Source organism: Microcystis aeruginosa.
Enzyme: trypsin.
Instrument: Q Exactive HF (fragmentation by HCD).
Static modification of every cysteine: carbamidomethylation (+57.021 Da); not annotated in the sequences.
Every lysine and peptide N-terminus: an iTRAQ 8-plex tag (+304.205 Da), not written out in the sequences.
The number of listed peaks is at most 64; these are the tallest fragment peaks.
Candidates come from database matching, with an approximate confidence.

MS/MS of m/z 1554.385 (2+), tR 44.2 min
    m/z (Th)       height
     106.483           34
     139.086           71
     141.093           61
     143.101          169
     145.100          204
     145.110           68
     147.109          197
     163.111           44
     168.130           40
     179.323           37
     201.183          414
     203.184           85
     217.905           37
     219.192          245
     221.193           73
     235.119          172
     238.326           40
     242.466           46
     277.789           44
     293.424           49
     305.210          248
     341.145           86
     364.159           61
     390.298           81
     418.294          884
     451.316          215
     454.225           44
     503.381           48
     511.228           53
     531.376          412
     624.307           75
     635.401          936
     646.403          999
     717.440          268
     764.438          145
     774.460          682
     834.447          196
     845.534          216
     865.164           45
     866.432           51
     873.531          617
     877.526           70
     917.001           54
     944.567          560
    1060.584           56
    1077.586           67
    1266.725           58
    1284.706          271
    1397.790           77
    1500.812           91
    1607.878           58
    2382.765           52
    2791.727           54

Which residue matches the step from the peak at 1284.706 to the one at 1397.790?
Measured gap 113.084 versus residue mass 113.084: a match to leucine or isoleucine (L/I).

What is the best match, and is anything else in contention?
1) LLDAGVAPQDIPLPHEFILEPSK, 0.99

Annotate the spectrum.
y1 = 451.316; y3 = 635.401; y4 = 764.438; y5 = 877.526; y8 = 1266.725; y10 = 1500.812; b1 = 418.294; b2 = 531.376; b3 = 646.403; b4 = 717.440; b5 = 774.460; b6 = 873.531; b7 = 944.567; b10 = 1284.706; b11 = 1397.790; a1 = 390.298; a2 = 503.381; a6 = 845.534; PH internal = 235.119; PQD internal = 341.145; PHE internal = 364.159; PQDI internal = 454.225; PHEF internal = 511.228; PHEFI internal = 624.307; whole tag = 305.210